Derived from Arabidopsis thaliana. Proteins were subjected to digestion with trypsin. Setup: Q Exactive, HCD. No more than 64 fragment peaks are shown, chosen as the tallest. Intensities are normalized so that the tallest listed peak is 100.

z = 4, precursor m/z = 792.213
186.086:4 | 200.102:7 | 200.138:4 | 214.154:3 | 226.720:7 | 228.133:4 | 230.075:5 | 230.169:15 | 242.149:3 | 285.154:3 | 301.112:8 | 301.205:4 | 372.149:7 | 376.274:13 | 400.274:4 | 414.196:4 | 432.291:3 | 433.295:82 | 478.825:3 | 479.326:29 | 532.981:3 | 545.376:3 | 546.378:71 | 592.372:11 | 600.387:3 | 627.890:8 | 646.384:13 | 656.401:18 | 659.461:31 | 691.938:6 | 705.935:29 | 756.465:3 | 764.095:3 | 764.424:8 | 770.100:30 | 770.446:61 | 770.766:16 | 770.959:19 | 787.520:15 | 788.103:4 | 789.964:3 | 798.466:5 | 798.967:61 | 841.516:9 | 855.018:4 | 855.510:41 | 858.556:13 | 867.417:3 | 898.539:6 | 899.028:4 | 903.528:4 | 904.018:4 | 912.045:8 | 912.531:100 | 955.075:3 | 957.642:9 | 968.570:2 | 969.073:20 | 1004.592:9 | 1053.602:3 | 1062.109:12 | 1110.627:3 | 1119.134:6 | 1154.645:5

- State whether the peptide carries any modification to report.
  Yes, as follows: a TMT 6/10/11-plex tag on the N-terminus, a TMT 6/10/11-plex tag on K5 and a TMT 6/10/11-plex tag on K25.

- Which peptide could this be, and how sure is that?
  [TMT6plex]-AVSIK[TMT6plex]PEAGVEGLNIADNAAQLIGK[TMT6plex] - 0.99

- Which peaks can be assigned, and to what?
  186.086 internal NA, 200.102 internal AQ, 200.138 internal LN-CO, 214.154 internal QL-CO, 228.133 internal LN, 230.075 internal DN, 230.169 intact tag, 242.149 internal QL, 285.154 internal GLN, 301.112 internal ADN, 301.205 b1, 372.149 internal ADNA, 376.274 y1, 400.274 b2, 414.196 internal EGLN, 433.295 y2, 479.326 b5(2+), 546.378 y3, 592.372 b7(2+), 600.387 b4, 627.890 b8(2+), 656.401 b9(2+), 659.461 y4, 705.935 b10(2+), 787.520 y5, 789.964 b12-H2O(2+), 798.967 b12(2+), 855.510 b13(2+), 858.556 y6, 903.528 b14-H2O(2+), 904.018 b14-NH3(2+), 912.531 b14(2+), 957.642 b5, 969.073 b15(2+), 1004.592 b16(2+), 1062.109 b17(2+), 1119.134 b18(2+), 1154.645 b19(2+)

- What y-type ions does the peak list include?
  y1, y2, y3, y4, y5 and y6.

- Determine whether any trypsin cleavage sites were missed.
  No missed cleavages.